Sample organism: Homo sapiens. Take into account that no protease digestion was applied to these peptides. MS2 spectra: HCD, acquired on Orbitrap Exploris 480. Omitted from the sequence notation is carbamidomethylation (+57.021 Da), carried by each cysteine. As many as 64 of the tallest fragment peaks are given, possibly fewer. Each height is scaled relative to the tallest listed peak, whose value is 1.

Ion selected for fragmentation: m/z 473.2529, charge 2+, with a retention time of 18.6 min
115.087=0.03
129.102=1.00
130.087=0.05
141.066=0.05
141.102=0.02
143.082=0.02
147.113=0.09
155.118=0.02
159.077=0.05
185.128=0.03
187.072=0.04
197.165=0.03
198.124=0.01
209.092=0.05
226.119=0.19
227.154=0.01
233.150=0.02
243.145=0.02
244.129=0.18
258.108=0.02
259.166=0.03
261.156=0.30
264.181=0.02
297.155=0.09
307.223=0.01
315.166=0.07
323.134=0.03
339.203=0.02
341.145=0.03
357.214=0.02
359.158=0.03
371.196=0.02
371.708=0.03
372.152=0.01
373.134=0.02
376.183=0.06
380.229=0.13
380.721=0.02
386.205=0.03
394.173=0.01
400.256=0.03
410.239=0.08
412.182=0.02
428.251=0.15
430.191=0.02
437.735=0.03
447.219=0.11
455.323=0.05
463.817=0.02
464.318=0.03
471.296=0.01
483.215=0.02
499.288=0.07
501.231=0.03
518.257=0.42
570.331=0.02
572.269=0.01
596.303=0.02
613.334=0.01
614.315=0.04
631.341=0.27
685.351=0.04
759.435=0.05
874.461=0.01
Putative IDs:
#1 ADKIAADNK	very strong, 99%
Modified residues: none; Monoisotopic mass: 944.4927 Da; Error: -1.5 ppm; Intensity explained: 80%; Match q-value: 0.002; Protein's organism: Staphylococcus aureus; Order taken from the database: none
Identified fragments:
  129.10 y1-H2O
  518.26 y5
  261.16 y2
  631.34 y6
  244.13 y2-NH3
  428.25 b4
  447.22 y4
  297.16 b3-H2O
  147.11 y1
  410.24 b4-H2O
  315.17 b3
  499.29 b5
  376.18 y3
  130.09 y1-NH3
  759.44 y7
  159.08 a2
  187.07 b2
  614.32 y6-NH3
  685.35 b7
  501.23 y5-NH3
  359.16 y3-NH3
  437.74 y8++
  371.71 y7-NH3++
  115.09 internal AA-CO
  185.13 internal IA
  400.26 a4
  258.11 internal AAD
  143.08 internal AA
  430.19 y4-NH3
  570.33 b6
  243.15 y2-H2O
  357.21 internal DKI
  371.20 internal IAAD
  874.46 y8
  372.15 internal AADN
  613.33 y6-H2O
  471.30 a5